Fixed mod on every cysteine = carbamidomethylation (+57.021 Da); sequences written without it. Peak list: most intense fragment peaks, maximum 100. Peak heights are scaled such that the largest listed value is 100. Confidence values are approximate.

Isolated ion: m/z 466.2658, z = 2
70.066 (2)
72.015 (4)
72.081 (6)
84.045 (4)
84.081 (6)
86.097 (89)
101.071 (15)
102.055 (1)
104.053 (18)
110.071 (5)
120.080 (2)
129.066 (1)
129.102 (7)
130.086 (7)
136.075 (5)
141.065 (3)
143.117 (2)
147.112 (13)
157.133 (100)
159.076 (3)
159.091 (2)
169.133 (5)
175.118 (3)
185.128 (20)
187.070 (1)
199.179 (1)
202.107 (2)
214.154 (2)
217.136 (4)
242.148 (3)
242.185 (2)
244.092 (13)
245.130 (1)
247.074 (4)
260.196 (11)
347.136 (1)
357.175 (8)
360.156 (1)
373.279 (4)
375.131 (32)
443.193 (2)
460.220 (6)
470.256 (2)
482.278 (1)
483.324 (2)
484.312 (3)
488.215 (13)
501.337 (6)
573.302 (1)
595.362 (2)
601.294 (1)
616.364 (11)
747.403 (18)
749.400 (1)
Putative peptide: ALMDQIIK - 99%
Modifications: none
Molecular formula: C41H74N10O12S
Error: -4.1 ppm
Explained intensity: 82%
Cleavages seen: 6 of 7
Neutral mass: 930.517 Da
Residues whose order the peaks leave open: A1-L2
Identified fragments:
84.045	imm. Q-NH3
84.081	imm. K-NH3
86.097	imm. L/I
101.071	imm. Q
104.053	imm. M
129.102	y1-H2O
130.086	y1-NH3
147.112	y1
157.133	a2
185.128	b2
214.154	int QI-CO
217.136	int LM-CO
242.148	int QI
242.185	y2-H2O
245.130	int LM
247.074	int MD
260.196	y2
360.156	int LMD
373.279	y3
375.131	int MDQ
470.256	int DQII
483.324	y4-H2O
484.312	y4-NH3
488.215	int LMDQ
501.337	y4
616.364	y5
747.403	y6
Probable co-eluting peptide: GEGLGNQFLGHIR (3+, m/z 466.58): y1 175.118, b2 187.070, b3 244.092, b4 357.175, y4 482.278, y5 595.362

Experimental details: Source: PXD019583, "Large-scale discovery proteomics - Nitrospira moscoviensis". Sample origin: Nitrospira moscoviensis. The sample: run type: fraction series; strain: M-1; genome: NZ_CP011801.1; material: cells; medium: NOB mineral salts medium with nitrite; setting: membrane bioreactor, steady state; extract: soluble protein fraction, high pH reversed-phase fractionated; fraction: high pH fraction 8. Proteolytic enzyme: trypsin. Data acquired on Q Exactive.